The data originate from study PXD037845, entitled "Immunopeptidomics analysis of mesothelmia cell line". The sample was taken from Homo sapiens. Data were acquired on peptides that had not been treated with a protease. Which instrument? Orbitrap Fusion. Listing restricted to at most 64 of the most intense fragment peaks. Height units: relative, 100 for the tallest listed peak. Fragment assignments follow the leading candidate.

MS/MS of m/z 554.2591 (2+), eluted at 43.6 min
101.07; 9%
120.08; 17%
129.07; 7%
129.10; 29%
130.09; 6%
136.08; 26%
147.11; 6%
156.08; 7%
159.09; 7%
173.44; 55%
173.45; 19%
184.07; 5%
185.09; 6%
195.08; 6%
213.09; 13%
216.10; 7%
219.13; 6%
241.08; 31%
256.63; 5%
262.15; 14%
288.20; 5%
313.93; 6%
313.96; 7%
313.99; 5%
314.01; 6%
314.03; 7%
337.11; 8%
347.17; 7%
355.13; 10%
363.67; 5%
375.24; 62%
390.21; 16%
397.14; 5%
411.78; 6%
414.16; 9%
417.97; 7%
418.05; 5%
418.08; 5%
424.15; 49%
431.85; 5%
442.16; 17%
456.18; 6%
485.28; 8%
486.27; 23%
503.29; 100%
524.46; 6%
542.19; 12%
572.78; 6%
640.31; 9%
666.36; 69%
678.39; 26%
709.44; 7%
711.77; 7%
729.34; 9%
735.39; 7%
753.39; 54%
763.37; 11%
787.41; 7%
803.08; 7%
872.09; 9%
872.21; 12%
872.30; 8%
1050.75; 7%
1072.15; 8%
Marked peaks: 101.07 [Imm-Q] | 136.08 [Imm-Y] | 213.09 [a2] | 216.10 [QS internal] | 241.08 [b2] | 288.20 [y2] | 337.11 [b3-H2O] | 355.13 [b3] | 375.24 [y3] | 414.16 [a4] | 424.15 [b4-H2O] | 442.16 [b4] | 485.28 [y4-H2O] | 486.27 [y4-NH3] | 503.29 [y4] | 666.36 [y5] | 753.39 [y6]
Matches:
#1 (pyro)-QENSYQSRL 99%
Modifications: cyclisation to pyroglutamate on the N-terminus; Chemical formula: C46H70N14O18; Mass error: +4.0 ppm; Intensity explained: 53%; From protein: Laminin subunit gamma-2 (LAMC2, Q13753); Protein positions: 687-695; Taxon: Homo sapiens; Measured neutral mass: 1106.504 Da; Residues whose order the peaks leave open: Q1-E2, R8-L9